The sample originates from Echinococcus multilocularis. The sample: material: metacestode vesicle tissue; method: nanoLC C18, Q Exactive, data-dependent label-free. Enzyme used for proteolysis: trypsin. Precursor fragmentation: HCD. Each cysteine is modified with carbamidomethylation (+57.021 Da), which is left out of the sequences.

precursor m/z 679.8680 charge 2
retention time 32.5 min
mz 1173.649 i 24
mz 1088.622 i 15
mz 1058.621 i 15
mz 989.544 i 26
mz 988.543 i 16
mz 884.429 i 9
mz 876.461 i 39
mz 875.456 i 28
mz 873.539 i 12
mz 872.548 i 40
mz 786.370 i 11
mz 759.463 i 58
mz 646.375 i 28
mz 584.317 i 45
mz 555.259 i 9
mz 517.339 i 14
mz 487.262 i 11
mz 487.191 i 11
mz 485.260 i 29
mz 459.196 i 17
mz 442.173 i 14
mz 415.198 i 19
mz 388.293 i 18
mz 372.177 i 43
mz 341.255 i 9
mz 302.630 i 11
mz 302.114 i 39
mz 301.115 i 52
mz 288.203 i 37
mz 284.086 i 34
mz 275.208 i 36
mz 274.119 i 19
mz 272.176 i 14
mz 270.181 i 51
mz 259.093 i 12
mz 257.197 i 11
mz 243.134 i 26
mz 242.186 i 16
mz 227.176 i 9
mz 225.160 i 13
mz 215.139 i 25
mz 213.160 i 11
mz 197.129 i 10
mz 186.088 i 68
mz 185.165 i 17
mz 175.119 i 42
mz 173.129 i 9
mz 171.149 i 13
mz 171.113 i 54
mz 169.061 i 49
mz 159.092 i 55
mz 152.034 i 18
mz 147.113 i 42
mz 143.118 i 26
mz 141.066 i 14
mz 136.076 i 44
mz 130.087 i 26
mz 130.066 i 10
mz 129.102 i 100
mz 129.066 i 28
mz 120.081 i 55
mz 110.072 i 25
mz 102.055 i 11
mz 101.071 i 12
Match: GQDWIIEEIKK (secure, 99%)
PTMs: none | Formula: C62H99N15O19 | Calculated mass: 1357.7242 Da | Matched intensity: 48% | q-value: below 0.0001 | Source protein: NADH dehydrogenase [ubiquinone] flavoprotein 1, mitochondrial (EmuJ_000366000, A0A068XW09) | Residues: 72-82 | Protein's organism: Echinococcus multilocularis | Order taken from the database: G1-Q2
Peaks accounted for: 101.071 [immonium Q], 102.055 [immonium E], 129.102 [y1-H2O+], 130.087 [y1-NH3+], 147.113 [y1+], 159.092 [immonium W], 169.061 [b2-NH3+], 186.088 [b2+], 257.197 [y2-H2O+], 275.208 [y2+], 284.086 [b3-NH3+], 301.115 [b3+], 372.177 [internal-IEE], 388.293 [y3+], 415.198 [internal-DWI], 459.196 [a4+], 485.260 [internal-IIEE], 487.191 [b4+], 517.339 [y4+], 646.375 [y5+], 759.463 [y6+], 872.548 [y7+], 1058.621 [y8+], 1173.649 [y9+]